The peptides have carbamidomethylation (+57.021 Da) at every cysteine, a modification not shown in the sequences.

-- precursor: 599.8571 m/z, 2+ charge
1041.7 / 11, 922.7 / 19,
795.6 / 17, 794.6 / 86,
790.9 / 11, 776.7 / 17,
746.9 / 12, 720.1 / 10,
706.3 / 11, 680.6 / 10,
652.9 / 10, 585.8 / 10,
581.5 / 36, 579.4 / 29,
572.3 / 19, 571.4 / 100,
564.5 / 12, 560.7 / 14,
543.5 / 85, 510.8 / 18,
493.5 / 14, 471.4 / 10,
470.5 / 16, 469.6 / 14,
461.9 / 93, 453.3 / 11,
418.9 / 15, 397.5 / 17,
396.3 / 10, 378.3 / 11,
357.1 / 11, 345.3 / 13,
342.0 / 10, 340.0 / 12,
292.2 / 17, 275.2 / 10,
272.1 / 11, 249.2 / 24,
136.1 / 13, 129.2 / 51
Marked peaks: {"imm. Y": 136.1, "a2": 249.2, "y3": 345.3, "y9 2+": 461.9, "y10 2+": 543.5, "y5": 581.5, "y6": 680.6, "y8": 794.6, "y8 M+1": 795.6, "y9": 922.7}
Possible sequences: {"LYKGGVHVIGR": "99%"}
Modified residues: none
Elemental formula: C55H91N17O13
Intensity explained: 43%
Bonds covered: 6 of 10
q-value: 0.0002
Precursor neutral mass: 1197.700 Da
Order not fixed by the main ion series: H7-V8, I9-R11

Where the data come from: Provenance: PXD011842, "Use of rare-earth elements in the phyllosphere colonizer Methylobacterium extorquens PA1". The sample material stems from Methylorubrum extorquens PA1. Recorded for this sample: strain: PA1; material: bacterial cells. Cleaved with trypsin. Instrument used: Orbitrap Fusion. Fragmentation used: HCD. Low-resolution MS/MS; allow 0.5 m/z on fragment masses.